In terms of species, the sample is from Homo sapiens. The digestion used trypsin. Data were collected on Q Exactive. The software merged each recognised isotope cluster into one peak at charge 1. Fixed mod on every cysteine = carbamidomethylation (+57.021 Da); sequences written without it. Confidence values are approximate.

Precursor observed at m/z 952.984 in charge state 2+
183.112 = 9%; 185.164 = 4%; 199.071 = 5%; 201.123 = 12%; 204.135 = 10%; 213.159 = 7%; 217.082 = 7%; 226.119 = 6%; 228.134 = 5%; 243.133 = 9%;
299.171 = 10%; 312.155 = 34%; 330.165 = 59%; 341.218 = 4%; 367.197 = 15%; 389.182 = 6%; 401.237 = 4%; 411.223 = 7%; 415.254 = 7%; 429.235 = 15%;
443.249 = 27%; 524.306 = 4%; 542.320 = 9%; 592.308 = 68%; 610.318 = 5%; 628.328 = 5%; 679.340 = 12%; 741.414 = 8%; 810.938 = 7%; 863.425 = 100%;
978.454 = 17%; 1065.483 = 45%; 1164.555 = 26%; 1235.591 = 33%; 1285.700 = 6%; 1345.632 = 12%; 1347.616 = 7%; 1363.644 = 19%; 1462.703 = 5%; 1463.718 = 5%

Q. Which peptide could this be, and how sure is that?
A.
* LSELVQAVSDPSSPQYGK 99%

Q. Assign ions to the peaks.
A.
ion	m/z
b_2-H2O	183.112
int(LV-CO)	185.164
int(SE-H2O)	199.071
b_2	201.123
y_2	204.135
int(LV)	213.159
int(SE)	217.082
int(PQ)	226.119
int(VQ)	228.134
int(EL)	243.133
int(VQA)	299.171
b_3-H2O	312.155
b_3	330.165
int(LVQ)	341.218
y_3	367.197
int(PQY)	389.182
a_4	415.254
int(SELV)	429.235
b_4	443.249
b_5-H2O	524.306
b_5	542.320
y_5	592.308
y_6	679.340
b_7	741.414
y_8	863.425
y_9	978.454
y_10	1065.483
y_11	1164.555
y_12	1235.591
y_13-H2O	1345.632
y_13	1363.644
y_14	1462.703
y_14 13C	1463.718

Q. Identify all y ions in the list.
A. y2, y3, y5, y6, y8, y9, y10, y11, y12, y13 and y14.

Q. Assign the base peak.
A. m/z 863.425 is identified as y_8, representing the last 8 residues (PSSPQYGK), charge 1+.

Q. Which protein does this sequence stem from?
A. Tripeptidyl-peptidase 1 (TPP1, O14773), residues 61 to 78.